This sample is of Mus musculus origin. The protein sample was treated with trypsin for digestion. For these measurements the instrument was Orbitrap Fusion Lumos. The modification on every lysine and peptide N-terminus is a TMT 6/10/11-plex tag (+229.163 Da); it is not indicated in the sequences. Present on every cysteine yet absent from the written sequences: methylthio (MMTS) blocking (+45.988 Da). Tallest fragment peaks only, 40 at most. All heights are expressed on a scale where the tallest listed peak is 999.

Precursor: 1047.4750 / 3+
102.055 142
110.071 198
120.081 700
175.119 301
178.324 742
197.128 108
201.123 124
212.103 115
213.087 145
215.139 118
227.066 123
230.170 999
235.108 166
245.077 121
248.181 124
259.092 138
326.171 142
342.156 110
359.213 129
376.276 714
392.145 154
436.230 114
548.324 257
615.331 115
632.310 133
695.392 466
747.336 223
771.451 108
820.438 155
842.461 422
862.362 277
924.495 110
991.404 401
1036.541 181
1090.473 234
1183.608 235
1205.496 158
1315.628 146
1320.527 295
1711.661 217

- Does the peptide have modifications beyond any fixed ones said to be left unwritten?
  Yes. Modification entry: deamidation on Q1.

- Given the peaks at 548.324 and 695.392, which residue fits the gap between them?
  The two peaks differ by 147.068; this matches phenylalanine (F), residue mass 147.068.

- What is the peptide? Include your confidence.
  Q(+0.98)TGDDDEVDDFEDFVFGHFFGDK
Assignment confidence: 98%

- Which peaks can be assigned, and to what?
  {"102.055": "imm E", "110.071": "imm H", "120.081": "imm F", "227.066": "DE-H2O internal", "230.170": "intact tag", "245.077": "DE internal", "342.156": "FGH internal", "359.213": "b1", "376.276": "y1", "392.145": "DFE internal", "548.324": "y3", "632.310": "b4", "695.392": "y4", "747.336": "b5", "842.461": "y5", "862.362": "b6", "991.404": "b7", "1036.541": "y7", "1090.473": "b8", "1183.608": "y8", "1205.496": "b9", "1320.527": "b10", "1711.661": "b13"}